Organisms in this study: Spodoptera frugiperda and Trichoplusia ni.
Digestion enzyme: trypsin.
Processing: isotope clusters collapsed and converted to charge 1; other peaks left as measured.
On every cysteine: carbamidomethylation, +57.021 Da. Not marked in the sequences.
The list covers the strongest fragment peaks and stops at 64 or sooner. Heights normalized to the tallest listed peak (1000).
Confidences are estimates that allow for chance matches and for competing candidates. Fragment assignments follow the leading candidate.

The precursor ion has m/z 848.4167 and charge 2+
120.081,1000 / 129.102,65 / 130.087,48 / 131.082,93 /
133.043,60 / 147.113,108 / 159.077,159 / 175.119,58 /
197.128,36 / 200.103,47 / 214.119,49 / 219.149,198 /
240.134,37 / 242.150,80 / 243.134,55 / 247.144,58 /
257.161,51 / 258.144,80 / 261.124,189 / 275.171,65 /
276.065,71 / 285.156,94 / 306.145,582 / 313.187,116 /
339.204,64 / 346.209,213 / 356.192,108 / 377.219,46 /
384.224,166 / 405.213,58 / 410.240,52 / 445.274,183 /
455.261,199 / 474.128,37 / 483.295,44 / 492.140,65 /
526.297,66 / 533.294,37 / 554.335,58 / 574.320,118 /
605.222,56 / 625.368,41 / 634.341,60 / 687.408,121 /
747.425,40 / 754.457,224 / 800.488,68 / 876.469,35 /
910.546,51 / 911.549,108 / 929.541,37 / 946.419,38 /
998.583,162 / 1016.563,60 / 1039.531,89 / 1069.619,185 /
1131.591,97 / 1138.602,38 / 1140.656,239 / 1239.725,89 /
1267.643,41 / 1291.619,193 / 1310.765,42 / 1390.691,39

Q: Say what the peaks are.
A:
120.08: F immonium
306.15: b3
346.21: y3
219.15: FV-CO internal
1291.62: y11
445.27: y4
159.08: b2
687.41: y6
574.32: y5
147.11: y1
1131.59: y10
131.08: a2
258.14: y2-NH3
276.07: CD internal
800.49: y7
492.14: CDSE internal
129.10: y1-H2O
275.17: y2
133.04: C(cam) immonium
1016.56: y9
247.14: FV internal
405.21: b4
243.13: EI internal
257.16: y2-H2O
130.09: y1-NH3
200.10: AQ internal
377.22: a4
1390.69: y12

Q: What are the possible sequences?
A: SAFVCDSEILEVAQK
Estimated confidence: 99%

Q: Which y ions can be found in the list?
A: y1, y2, y3, y4, y5, y6, y7, y9, y10, y11 and y12.

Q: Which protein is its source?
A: Uncharacterized protein LOC118262618 (LOC118262618, A0A9R0CUS7, Spodoptera frugiperda), residues 157 to 171 (other genes whose proteins hold it: 1).

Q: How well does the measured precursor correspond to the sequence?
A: The error is +0.2 ppm relative to the theoretical m/z of 848.4165.